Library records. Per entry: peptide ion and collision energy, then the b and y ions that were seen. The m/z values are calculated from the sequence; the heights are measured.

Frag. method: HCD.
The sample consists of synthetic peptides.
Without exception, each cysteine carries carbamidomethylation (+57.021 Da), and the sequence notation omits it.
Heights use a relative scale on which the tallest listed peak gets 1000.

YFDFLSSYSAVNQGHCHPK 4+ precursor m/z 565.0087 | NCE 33
(147.113,107) [y1]
(244.166,707) [y2]
(271.131,116) [y4++]
(311.139,245) [b2]
(368.171,33) [y6++]
(381.224,170) [y3]
(426.166,765) [b3]
(432.201,46) [y7++]
(489.222,432) [y8++]
(538.756,477) [y9++]
(541.255,187) [y4]
(573.234,182) [b4]
(574.275,443) [y10++]
(617.791,1000) [y11++]
(678.314,133) [y5]
(686.318,118) [b5]
(699.323,275) [y12++]
(735.336,405) [y6]
(742.839,137) [y13++]
(773.350,33) [b6]
(786.355,112) [y14++]
(863.394,158) [y7]
(977.437,482) [y8]
(1076.505,98) [y9]
(1147.542,55) [y10]
(1234.575,61) [y11]

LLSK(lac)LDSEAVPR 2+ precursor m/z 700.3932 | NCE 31
(175.119,374) [y1]
(227.175,421) [b2]
(272.172,751) [y2]
(314.207,70) [b3]
(371.240,527) [y3]
(442.277,493) [y4]
(514.324,102) [b4]
(543.793,26) [y9++]
(571.320,173) [y5]
(587.309,98) [y10++]
(613.337,38) [b11++]
(627.408,25) [b5]
(658.352,380) [y6]
(742.435,3) [b6]
(773.379,1000) [y7]
(886.463,718) [y8]
(1086.579,104) [y9]
(1128.615,15) [b10]
(1173.611,584) [y10]
(1286.695,42) [y11]

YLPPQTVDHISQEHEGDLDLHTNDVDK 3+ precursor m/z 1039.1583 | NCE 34
(147.113,231) [y1]
(262.140,279) [y2]
(277.155,271) [b2]
(361.208,226) [y3]
(590.278,277) [y5]
(691.326,574) [y6]
(828.385,292) [y7]
(941.469,1000) [y8]
(1030.490,235) [b18++]
(1101.506,456) [y19++]
(1420.160,370) [y25++]